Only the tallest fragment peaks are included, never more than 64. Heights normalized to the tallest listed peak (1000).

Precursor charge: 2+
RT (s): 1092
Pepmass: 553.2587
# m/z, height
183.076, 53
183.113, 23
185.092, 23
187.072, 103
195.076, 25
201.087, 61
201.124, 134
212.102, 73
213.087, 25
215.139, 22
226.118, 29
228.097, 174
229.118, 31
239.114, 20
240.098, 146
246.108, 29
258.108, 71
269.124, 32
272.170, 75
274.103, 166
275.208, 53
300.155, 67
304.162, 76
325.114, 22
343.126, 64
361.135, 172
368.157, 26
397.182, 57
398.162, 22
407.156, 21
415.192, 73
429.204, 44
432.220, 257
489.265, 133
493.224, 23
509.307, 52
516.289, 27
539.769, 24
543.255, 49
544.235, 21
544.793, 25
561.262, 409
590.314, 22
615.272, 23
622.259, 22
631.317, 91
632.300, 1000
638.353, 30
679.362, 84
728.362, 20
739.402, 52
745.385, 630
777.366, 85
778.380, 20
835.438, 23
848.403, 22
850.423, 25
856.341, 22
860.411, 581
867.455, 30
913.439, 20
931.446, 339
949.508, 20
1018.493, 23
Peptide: SSADLAEQER - confident
Formula: C43H72N14O20; Calculated mass: 1104.5047 Da; Precursor mass error: -1.7 ppm; Matched intensity: 77%; Backbone bonds with an ion: 7 of 9; From protein: Transmembrane protein (LMXM_31_0330, E9B2F4); Protein's organism: Leishmania mexicana; Observed mass: 1104.503 Da
Ions assigned: 183.076 = int(AE-H2O) | 187.072 = int(AD) | 201.087 = int(AE) | 201.124 = int(DL-CO) | 228.097 = b3-H2O | 229.118 = int(DL) | 240.098 = int(EQ-H2O) | 246.108 = b3 | 258.108 = int(EQ) | 274.103 = int(SAD) | 300.155 = int(ADL) | 304.162 = y2 | 343.126 = b4-H2O | 361.135 = b4 | 415.192 = y3-NH3 | 432.220 = y3 | 543.255 = y4-H2O | 544.235 = y4-NH3 | 561.262 = y4 | 615.272 = y5-NH3 | 632.300 = y5 | 728.362 = y6-NH3 | 745.385 = y6 | 860.411 = y7 | 913.439 = y8-H2O | 931.446 = y8

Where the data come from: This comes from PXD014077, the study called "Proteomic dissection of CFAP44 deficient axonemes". Sample source (organism): Leishmania mexicana MHOM/GT/2001/U1103. Recorded for this sample: strain: MHOM/GT/2001/U1103 Cas9 T7; material: flagellar skeletons (axonemes) of promastigotes; genotype: parental (Cas9 T7); extract: detergent- and salt-insoluble flagellar skeleton fraction. Digested with trypsin. Mass spectrometer Q Exactive, fragmentation HCD.